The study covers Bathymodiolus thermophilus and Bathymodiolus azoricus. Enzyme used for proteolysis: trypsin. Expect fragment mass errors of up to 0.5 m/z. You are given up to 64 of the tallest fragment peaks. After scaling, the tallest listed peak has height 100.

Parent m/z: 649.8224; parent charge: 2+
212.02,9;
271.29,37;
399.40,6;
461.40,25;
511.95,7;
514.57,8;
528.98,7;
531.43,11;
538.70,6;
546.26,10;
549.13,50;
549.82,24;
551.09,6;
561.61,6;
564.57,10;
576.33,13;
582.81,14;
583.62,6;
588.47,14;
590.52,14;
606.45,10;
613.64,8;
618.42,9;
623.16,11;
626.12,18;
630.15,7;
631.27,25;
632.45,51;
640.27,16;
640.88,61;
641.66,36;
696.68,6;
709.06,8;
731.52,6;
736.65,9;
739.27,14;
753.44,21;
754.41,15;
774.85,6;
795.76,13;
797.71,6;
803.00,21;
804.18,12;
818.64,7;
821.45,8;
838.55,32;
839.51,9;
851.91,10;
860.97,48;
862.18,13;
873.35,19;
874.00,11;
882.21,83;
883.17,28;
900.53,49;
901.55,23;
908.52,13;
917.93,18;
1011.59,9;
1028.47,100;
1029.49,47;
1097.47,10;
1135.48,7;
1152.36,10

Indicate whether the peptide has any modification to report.
Nope.

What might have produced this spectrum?
NGVQFYESLNK
Reliability: high, 99%

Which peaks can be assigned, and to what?
m/z 1028.47: y8
m/z 640.88: p-H2O++
m/z 900.53: y7
m/z 1029.49: y8 isotope
m/z 271.29: b3
m/z 838.55: b7
m/z 461.40: y4
m/z 901.55: y7 isotope
m/z 753.44: y6
m/z 590.52: y5
m/z 908.52: b8-NH3
m/z 546.26: b5
m/z 564.57: y9++
m/z 839.51: b7 isotope
m/z 1011.59: y8-NH3
m/z 821.45: b7-NH3
m/z 1135.48: b10-NH3
m/z 399.40: b4

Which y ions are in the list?
y4, y5, y6, y7, y8 and y9.